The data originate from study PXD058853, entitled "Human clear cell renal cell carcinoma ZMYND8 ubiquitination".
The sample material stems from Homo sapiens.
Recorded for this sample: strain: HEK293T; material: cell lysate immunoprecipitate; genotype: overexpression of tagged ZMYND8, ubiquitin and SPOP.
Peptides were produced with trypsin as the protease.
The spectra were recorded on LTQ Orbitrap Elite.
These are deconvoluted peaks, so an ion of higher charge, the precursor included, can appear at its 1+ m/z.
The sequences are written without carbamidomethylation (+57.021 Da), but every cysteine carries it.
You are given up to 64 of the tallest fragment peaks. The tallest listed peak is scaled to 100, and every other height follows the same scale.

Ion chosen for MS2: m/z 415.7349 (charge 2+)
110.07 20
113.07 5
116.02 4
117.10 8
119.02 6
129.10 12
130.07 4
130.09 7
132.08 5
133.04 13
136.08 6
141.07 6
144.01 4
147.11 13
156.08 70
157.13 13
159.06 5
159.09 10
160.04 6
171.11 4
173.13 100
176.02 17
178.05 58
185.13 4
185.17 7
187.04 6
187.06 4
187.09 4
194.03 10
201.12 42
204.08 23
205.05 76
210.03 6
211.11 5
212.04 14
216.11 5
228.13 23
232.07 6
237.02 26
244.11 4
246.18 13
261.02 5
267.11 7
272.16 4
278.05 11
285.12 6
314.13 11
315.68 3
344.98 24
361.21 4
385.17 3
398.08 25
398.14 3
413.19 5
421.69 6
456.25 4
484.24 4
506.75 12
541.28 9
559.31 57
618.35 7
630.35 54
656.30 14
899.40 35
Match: SLAPTDVK, 0.98
Mods: none; Cleavages seen: 5 of 7; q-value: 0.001; Taxon: Homo sapiens; Observed mass: 829.455 Da; Peptide ends: one end was not made by the enzyme
Annotation:
y1-H2O 129.10
y1-NH3 130.09
y1 147.11
a2 173.13
b2 201.12
y2 246.18
b3 272.16
int(PTD) 314.13
y6^2 315.68
y3 361.21
int(APTD) 385.17
y5 559.31
y6 630.35